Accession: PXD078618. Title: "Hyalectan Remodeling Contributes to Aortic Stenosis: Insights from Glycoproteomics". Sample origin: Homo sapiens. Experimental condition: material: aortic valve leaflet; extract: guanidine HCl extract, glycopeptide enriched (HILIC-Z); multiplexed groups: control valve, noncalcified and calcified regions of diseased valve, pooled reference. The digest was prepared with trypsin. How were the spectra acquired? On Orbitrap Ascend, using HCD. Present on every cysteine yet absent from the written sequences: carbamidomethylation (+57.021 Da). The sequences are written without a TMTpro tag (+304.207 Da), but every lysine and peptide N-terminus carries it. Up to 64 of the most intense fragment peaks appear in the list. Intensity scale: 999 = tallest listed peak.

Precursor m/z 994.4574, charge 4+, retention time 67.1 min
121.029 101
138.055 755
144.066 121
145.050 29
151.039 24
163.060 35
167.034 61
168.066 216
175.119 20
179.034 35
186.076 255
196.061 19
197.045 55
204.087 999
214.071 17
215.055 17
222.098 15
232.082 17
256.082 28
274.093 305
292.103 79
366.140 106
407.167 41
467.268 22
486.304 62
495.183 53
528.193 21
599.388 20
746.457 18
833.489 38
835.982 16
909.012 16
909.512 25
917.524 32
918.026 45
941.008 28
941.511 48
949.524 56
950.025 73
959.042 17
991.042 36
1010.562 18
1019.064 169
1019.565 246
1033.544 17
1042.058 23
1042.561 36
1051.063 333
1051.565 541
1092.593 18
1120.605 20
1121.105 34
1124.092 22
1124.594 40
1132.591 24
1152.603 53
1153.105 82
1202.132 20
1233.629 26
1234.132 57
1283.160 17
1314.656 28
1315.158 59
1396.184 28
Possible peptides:
1) M[Oxidation]IENGSLSFLPTLR plus an N-glycan near 2077 Da; its composition is open	0.90
Measured neutral mass: 3973.800 Da
Matched peaks: 175.119 y1, 486.304 y4, 599.388 y5, 746.457 y6, 833.489 y7, 138.055 HexNAc fragment, 144.066 HexNAc fragment, 168.066 HexNAc-2H2O, 186.076 HexNAc-H2O, 204.087 HexNAc, 366.140 HexHexNAc, 528.193 Hex2HexNAc, 949.524 Y0^2, 1051.063 Y1^2, 1124.092 Y1+Fuc^2, 1233.629 Y3^2, 1314.656 Y4^2, 950.025 Y0^2+i, 1051.565 Y1^2+i, 1124.594 Y1+Fuc^2+i, 1234.132 Y3^2+i, 1315.158 Y4^2+i